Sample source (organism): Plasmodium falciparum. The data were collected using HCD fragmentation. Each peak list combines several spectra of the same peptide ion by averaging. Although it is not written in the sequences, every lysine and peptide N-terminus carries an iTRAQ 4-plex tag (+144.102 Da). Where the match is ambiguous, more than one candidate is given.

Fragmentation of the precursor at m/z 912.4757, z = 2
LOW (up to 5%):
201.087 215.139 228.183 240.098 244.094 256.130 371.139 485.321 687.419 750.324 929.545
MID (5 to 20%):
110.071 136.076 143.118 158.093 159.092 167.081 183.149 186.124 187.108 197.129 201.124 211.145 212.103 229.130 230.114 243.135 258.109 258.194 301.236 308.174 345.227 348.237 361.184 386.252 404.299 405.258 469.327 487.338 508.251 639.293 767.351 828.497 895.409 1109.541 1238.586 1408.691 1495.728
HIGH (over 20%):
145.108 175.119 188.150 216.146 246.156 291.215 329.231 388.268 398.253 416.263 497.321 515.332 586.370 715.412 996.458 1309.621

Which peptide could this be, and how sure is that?
1. ALSVAELTQQMFDAR, 0.99

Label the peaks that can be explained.
y1 +R = 175.119, y2 +A = 246.156, y3 +D = 361.184, y4 +F = 508.251, y5 +M = 639.293, y6 +Q = 767.351, y7 +Q = 895.409, y8 +T = 996.458, y9 +L = 1109.541, y10 +E = 1238.586, y11 +A = 1309.621, y12 +V = 1408.691, y13 +S = 1495.728, b1 +A = 216.146, b2 +L = 329.231, b3 +S = 416.263, b4 +V = 515.332, b5 +A = 586.370, b6 +E = 715.412, b7 +L = 828.497, b8 +T = 929.545, y1-NH3 = 158.093, y2-NH3 = 229.130, y6-NH3 = 750.324, b3-H2O = 398.253, b4-H2O = 497.321, a1 = 188.150, a2 = 301.236, a3 = 388.268, a4 = 487.338, a6 = 687.419, int(SV) = 187.108, int(LT-H2O) = 197.129, int(AE) = 201.087, int(LS) = 201.124, int(TQ-H2O) = 212.103, int(LT) = 215.139, int(TQ) = 230.114, int(EL) = 243.135, cleaved tag = 145.108